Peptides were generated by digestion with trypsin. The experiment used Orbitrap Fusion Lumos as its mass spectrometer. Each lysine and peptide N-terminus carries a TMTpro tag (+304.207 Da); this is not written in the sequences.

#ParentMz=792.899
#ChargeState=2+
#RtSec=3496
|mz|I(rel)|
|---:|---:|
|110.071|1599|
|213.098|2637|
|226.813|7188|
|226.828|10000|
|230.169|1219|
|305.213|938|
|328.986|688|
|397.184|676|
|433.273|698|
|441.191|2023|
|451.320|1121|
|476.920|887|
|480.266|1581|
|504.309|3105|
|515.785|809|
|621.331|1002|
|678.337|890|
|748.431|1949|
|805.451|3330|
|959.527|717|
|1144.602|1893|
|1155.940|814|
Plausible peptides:
  AGAPFGPGANPMHG: high, 99%
Formula: C64[13C]7H106N18[15N]2O19S
Intensity explained: 41%
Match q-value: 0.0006
Cleavage: one end was not made by the enzyme
Order not shown by the fragments: A1-G2, P4-F5, P7-G8, A9-N10, P11-M12, H13-G14
Assigned peaks:
| m/z | ion |
|---|---|
| 213.098 | y(2) |
| 441.191 | y(4) |
| 433.273 | b(2) |
| 504.309 | b(3) |
| 748.431 | b(5) |
| 805.451 | b(6) |
| 959.527 | b(8) |
| 1144.602 | b(10) |
| 110.071 | imm(H) |
| 305.213 | tag ion |